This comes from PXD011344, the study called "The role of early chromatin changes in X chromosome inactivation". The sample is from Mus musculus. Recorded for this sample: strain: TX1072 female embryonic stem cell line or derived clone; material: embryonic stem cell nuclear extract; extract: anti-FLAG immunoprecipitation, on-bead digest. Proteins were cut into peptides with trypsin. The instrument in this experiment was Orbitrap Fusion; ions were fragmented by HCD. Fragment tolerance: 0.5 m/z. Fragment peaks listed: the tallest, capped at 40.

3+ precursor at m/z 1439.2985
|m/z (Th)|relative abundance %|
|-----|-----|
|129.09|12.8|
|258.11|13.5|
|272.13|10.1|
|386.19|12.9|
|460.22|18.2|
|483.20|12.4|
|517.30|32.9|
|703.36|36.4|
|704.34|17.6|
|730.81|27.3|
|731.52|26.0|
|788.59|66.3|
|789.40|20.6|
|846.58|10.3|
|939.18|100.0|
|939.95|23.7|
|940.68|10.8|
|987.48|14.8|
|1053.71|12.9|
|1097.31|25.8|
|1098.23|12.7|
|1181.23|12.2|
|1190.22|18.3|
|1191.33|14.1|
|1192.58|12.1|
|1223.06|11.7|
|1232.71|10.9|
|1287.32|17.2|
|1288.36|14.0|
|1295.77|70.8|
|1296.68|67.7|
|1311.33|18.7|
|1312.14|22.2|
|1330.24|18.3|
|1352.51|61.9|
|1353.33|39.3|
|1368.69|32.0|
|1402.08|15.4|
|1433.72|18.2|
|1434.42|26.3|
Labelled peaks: y4 460.22, y5 +G 517.30, y6 +W 703.36, y12^2 730.81, y13^2 +D 788.59, y16^2 +SVD 939.18, y20^2 1190.22, y22^2 +PN 1295.77, y33^3 1311.33, y34^3 +G 1330.24, b3 +(+42.01)-ATG 272.13, b5 +GG 386.19, b6 +P 483.20, b10 987.48, y1-H2O 129.09, y2-NH3 258.11, y18^2 or b19-H2O^2 1053.71, y19^2 or b20-H2O^2 1097.31, y23^2 or b13-H2O 1352.51, p-H2O^3 1433.72, y6 isotope 704.34
Ranked matches:
1) (+42.01)-ATGGGPFEEVMHDQDLPNWSNDSVDDRLNNMEWGGQQK - 90%
PTMs: acetylation on the N-terminus | Chemical formula: C182H267N53O66S2 | Intensity explained: 61% | Cleavages seen: 13 of 37 | Source protein: Pericentriolar material 1 protein (Pcm1, Q9R0L6) | Protein's organism: Mus musculus